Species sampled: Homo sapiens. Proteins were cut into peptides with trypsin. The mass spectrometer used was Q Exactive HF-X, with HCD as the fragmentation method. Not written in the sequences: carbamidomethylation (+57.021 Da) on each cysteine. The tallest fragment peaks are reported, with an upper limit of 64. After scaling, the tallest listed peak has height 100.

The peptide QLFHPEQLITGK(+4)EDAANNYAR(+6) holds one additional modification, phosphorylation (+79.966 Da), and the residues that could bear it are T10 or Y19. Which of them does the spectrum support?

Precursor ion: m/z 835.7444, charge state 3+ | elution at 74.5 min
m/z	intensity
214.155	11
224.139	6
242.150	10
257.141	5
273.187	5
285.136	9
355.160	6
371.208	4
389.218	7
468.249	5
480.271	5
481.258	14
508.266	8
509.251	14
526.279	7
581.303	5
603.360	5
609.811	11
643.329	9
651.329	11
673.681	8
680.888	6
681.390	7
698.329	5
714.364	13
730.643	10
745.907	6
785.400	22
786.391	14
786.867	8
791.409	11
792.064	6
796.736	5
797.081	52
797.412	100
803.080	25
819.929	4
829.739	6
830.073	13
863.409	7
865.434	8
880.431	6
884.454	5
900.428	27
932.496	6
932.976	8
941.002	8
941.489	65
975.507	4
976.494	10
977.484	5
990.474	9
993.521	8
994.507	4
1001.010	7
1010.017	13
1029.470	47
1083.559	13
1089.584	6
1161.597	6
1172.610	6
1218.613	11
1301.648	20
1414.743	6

For y7 at 785.400, y8 at 900.428 and y9 at 1029.470, T10 gives a match and placement on Y19 gives none. With the modification at T10, the peptide reads QLFHPEQLIT(ph)GK(+4)EDAANNYAR(+6).

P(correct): 0.99
Fragment assignments: y5 643.33 | y6 714.36 | y7 785.40 | y8 900.43 | y9 1029.47 | y10 1161.60 | y10^2 581.30 | y11 1218.61 | y11^2 609.81 | y17^2 990.47 | b2 242.15 | b3 389.22 | b4 526.28 | b7 880.43 | b8 993.52 | y12-98 1301.65 | y12-98^2 651.33 | y13-98 1414.74 | y17-98^2 941.49 | y18-98^2 1010.02 | y19-98^2 1083.56 | b2-18 224.14 | b3-18 371.21 | b4-18 508.27 | b4-17 509.25 | b7-17 863.41 | b8-18 975.51 | b8-17 976.49 | b9-17 1089.58 | a2 214.16 | prec-98^3 803.08 | prec-18^3 829.74 | prec-17^3 830.07 | FH-28 internal 257.14 | FH internal 285.14 | PEQ internal 355.16 | PEQL internal 468.25